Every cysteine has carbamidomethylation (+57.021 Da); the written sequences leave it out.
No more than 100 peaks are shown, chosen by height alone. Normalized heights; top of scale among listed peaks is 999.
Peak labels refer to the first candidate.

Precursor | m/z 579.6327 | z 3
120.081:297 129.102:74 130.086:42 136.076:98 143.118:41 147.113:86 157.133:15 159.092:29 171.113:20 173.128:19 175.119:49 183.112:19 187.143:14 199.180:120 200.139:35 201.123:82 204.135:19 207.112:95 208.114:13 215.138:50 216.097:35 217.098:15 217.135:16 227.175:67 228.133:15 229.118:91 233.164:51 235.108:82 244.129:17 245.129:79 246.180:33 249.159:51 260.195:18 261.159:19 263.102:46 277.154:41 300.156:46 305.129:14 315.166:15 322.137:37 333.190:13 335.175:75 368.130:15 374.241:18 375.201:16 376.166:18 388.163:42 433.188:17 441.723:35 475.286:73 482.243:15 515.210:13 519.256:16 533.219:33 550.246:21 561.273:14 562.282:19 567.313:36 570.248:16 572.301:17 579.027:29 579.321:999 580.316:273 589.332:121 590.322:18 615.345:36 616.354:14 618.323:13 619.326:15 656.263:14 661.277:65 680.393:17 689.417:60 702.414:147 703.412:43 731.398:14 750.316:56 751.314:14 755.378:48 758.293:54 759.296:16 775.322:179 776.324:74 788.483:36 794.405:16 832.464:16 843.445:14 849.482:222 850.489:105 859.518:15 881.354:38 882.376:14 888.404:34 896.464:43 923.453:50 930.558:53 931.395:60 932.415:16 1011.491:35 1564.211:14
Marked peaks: 147.11 = y(1), 260.20 = y(2), 374.24 = y(3), 475.29 = y(4), 589.33 = y(5), 702.41 = y(6), 849.48 = y(7), 244.13 = b(2), 533.22 = b(5), 661.28 = b(6), 775.32 = b(7), 388.16 = b(7)^2, 888.40 = b(8), 129.10 = y(1)-H2O, 130.09 = y(1)-NH3, 572.30 = y(5)-NH3, 832.46 = y(7)-NH3, 515.21 = b(5)-H2O, 322.14 = b(6)-H2O^2, 758.29 = b(7)-NH3, 375.20 = internal-NIF, 120.08 = immonium F, 703.41 = y(6) isotope, 759.30 = b(7)-NH3 isotope, 776.32 = b(7) isotope, 850.49 = y(7) isotope
Suggested sequence: KDDSSQNIFLNTNLK
Reliability: very strong, 99%
Elemental formula: C74H121N21O27 | Error: +1.3 ppm | Cleavages seen: 11 of 14 | Species: Psylliodes chrysocephalus | Observed mass: 1735.876 Da | Residues the ladder does not order: K1-D2, D3-S5

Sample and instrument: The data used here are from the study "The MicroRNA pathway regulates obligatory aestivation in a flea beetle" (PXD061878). Biological source: Psylliodes chrysocephalus. Sample conditions: material: whole body, adult females (pool of 4). Digest: trypsin. Recorded with HCD fragmentation (instrument: Q Exactive).